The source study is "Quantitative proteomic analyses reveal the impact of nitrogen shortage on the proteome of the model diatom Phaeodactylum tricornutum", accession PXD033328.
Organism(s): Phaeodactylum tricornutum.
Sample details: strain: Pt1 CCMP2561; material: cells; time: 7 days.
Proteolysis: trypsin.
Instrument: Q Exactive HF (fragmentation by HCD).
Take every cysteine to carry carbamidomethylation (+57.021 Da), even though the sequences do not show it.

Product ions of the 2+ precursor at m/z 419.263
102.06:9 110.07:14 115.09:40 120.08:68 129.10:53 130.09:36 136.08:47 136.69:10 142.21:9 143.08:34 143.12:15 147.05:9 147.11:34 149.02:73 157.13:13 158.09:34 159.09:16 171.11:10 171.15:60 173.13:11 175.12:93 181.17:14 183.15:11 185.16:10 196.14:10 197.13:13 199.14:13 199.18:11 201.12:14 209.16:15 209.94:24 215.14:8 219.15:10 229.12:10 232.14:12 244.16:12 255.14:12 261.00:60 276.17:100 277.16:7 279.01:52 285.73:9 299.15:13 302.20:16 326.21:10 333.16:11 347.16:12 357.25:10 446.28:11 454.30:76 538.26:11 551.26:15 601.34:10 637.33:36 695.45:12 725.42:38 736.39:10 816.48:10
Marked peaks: 147.11 [y1]; 357.25 [y3]; 454.30 [y4]; 695.45 [y7]; 143.08 [b2]; 129.10 [y1-18]; 130.09 [y1-17]; 115.09 [a2]
Top candidate: AAAGLPPLK
Conf.: 95%
Modified residues: none; Chemical formula: C39H68N10O10; Theoretical neutral mass: 836.5120 Da; Share of listed intensity explained: 21%; Cleavages seen: 4 of 8; Protein match: Transcription initiation factor TFIID subunit 12 domain-containing protein (PTTT1_LOCUS25130, A0A8J9TN06); Protein positions: 171-179; Precursor neutral mass: 836.511 Da; Stretches of unproven order: A3-L5, P7-L8